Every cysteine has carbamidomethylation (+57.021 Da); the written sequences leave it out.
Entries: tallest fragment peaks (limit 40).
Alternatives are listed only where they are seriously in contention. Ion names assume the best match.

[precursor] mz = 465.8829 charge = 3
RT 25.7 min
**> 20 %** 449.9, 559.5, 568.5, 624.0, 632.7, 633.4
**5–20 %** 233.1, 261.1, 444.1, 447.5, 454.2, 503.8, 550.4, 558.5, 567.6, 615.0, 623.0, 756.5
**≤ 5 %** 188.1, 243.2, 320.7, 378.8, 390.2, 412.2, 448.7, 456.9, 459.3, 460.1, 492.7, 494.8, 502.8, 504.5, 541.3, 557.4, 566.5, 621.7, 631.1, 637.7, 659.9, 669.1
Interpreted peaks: y3 +MQK[+6.0201] at 412.2 | y6 +SQE at 756.5 | y6^2 at 378.8 | y7^2 +H at 447.5 | y8^2 +L at 503.8 | y9^2 +E at 568.5 | y10^2 +E at 632.7 | b2 +ME at 261.1 | b3 +E at 390.2 | b5^2 +LH at 320.7 | b9^2 at 558.5 | y8-18^2 at 494.8 | y9-18^2 at 559.5 | y10-18^2 at 624.0 | a2 at 233.1 | parent-18^3 at 460.1
Proposed sequence: MEELHSQEMQK[+6.0201], probability 99%
PTMs: a heavy SILAC label on K11
Elemental formula: C50[13C]6H92N16O21S2
Monoisotopic mass: 1394.6266 Da
Precursor error: +0.2 ppm
Backbone bonds with an ion: 7 of 10
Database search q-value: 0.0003

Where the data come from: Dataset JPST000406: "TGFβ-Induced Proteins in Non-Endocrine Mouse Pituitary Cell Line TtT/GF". The sample is from Mus musculus. Sample conditions: strain: TtT/GF; material: cultured cells; silac mix: vehicle (light) and SB431542 TGFβ receptor I inhibitor (heavy); fraction: fraction 4. The protease used was trypsin. Tandem mass spectra were obtained on LTQ Orbitrap. Fragment tolerance: 0.5 m/z.